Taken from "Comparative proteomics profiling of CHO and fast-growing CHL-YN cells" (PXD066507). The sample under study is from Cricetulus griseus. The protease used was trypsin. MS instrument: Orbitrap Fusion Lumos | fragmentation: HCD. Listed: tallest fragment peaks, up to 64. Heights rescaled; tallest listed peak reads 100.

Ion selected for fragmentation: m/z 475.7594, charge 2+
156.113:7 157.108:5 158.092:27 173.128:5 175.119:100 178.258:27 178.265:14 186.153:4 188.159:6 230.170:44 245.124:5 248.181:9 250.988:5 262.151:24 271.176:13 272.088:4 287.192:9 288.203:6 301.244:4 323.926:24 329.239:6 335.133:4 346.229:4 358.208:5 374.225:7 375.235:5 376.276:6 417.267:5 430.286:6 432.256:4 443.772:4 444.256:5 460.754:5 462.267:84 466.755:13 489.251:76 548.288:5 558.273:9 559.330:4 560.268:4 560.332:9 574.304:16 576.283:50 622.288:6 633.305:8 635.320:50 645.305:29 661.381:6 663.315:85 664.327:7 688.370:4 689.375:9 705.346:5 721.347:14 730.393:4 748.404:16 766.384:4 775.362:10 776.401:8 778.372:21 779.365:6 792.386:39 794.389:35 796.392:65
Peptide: [+229.1629]-GSDSSLR - secure
Precursor error: +1.1 ppm
Share of listed intensity explained: 60%
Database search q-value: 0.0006
Neutral mass: 949.504 Da
Fragment assignments:
ion	m/z
y(1)	175.119
y(2)	288.203
y(3)	375.235
y(4)	462.267
y(6)	664.327
b(1)	287.192
b(2)	374.225
b(3)	489.251
b(4)	576.283
b(5)	663.315
b(6)	776.401
y(1)-H2O	157.108
y(1)-NH3	158.092
y(2)-NH3	271.176
y(3)-NH3	358.208
y(4)-H2O	444.256
y(5)-NH3	560.268
b(4)-H2O	558.273
b(5)-H2O	645.305
a(2)	346.229
a(4)	548.288
a(5)	635.320
a(6)	748.404
p-H2O²⁺	466.755
cleaved tag	230.170